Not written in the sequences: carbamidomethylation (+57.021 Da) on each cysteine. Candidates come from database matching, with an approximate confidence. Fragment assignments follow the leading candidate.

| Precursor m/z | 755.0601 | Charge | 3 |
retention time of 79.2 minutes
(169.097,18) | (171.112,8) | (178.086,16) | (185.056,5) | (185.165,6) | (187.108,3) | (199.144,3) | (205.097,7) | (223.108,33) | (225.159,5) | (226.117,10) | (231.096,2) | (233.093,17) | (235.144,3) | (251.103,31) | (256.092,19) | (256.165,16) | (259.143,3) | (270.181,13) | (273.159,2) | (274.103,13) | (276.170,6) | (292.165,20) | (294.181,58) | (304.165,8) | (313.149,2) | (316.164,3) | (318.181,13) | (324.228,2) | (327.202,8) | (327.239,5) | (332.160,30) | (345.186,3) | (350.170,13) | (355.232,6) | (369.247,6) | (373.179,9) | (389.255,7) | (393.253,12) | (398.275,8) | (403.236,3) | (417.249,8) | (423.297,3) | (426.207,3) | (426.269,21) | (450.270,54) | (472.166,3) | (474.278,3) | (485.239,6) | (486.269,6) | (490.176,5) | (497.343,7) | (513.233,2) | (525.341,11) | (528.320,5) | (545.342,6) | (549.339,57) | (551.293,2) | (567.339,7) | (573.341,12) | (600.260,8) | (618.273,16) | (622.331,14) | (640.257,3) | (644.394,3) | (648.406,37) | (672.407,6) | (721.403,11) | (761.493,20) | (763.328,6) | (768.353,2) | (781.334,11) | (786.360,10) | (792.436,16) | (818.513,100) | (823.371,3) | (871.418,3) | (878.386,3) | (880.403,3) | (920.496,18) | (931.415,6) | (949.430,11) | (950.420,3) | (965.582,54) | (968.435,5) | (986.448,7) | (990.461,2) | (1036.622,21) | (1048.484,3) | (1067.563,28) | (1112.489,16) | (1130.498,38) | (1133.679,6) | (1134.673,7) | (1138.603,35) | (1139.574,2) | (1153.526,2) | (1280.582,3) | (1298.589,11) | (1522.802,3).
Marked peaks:
| m/z | ion |
|---|---|
| 169.097 | int. PA |
| 171.112 | int. GL |
| 187.108 | int. SV |
| 199.144 | int. VV |
| 205.097 | int. FG |
| 223.108 | a2 |
| 226.117 | int. GPA |
| 231.096 | int. TE |
| 233.093 | b2-H2O |
| 251.103 | b2 |
| 256.165 | int. VVG |
| 270.181 | int. GLV |
| 276.170 | y2-H2O |
| 292.165 | int. YK |
| 294.181 | y2 |
| 304.165 | int. GVF |
| 313.149 | int. SGPA |
| 316.164 | int. PAF |
| 318.181 | int. FGL |
| 332.160 | b3-H2O |
| 350.170 | b3 |
| 355.232 | int. VVGV |
| 369.247 | int. GLVV |
| 393.253 | y3 |
| 403.236 | int. VGVF |
| 417.249 | int. FGLV |
| 450.270 | y4 |
| 485.239 | a4 |
| 486.269 | int. PAFGL |
| 513.233 | b4 |
| 549.339 | y5 |
| 567.339 | y11^2 |
| 648.406 | y6 |
| 761.493 | y7 |
| 818.513 | y8 |
| 871.418 | b7 |
| 965.582 | y9 |
| 968.435 | b8-H2O |
| 986.448 | b8 |
| 1036.622 | y10 |
| 1112.489 | b10-H2O |
| 1130.498 | b10 |
| 1133.679 | y11 |
| 1134.673 | y11 13C |
| 1280.582 | b12-H2O |
| 1298.589 | b12 |
Likeliest peptide: YSVYKTEDSGPAFGLVVGVFK
How sure: firm, 99%
Modified residues: none
Formula: C107H159N23O31
Cleavages seen: 15 of 20
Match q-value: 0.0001
Stretches of unproven order: Y1-S2, K5-E7, S9-G10, F20-K21
Apparently also in the isolation window: DSAVAFQAVAAFSAR, charge 2, m/z 755.89; its peaks: b3 274.103, y5 551.293, y6 622.331, y7 721.403, y8 792.436, y9 920.496, y10 1067.563, y11 1138.603

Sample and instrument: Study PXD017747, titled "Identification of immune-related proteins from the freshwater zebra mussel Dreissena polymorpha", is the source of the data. This one is from Dreissena polymorpha. Protease for the digest: trypsin. Instrument | Q Exactive HF.